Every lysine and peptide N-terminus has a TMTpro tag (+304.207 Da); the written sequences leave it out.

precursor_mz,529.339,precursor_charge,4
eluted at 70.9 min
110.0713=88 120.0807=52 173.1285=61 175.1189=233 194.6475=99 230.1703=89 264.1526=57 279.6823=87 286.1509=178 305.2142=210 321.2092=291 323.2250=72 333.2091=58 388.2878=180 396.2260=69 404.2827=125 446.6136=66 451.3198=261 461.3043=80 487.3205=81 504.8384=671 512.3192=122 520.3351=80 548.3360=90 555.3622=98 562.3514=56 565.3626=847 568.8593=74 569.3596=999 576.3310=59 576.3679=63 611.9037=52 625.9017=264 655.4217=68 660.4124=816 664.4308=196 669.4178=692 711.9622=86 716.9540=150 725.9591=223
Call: VTAKELSLVNK (prob. 99%)
Elemental formula: C77[13C]21H171N17[15N]6O26
Calculated mass: 2113.3292 Da
Share of listed intensity explained: 71%
Cleavages seen: 9 of 10
Source protein: LIM domain and actin-binding protein 1 (LIMA1, Q9UHB6)
Protein's organism: Homo sapiens
Residues whose order the peaks leave open: T2-A3
Fragment matches:
305.21 → cleaved tag
404.28 → b1
451.32 → y1
487.32 → b2-H2O
504.84 → b4++
548.34 → y2-NH3
562.35 → internal KE
565.36 → y2
569.36 → b5++
576.37 → b3
625.90 → b6++
660.41 → b7-H2O++
664.43 → y3
669.42 → b7++
716.95 → b8-H2O++
725.96 → b8++

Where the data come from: The material is from Homo sapiens. MHC-I peptide immunoprecipitation from melanoma cell lines treated with MEK inhibitors (binimetinib or trametinib), multiplexed quantitative LC-MS/MS on Orbitrap Q Exactive HF-X or Orbitrap Exploris 480. Experimental condition: strain: SK-MEL-28; material: melanoma cells. Peptides were produced with trypsin as the protease. Instrument and fragmentation method: Orbitrap Exploris 480, HCD.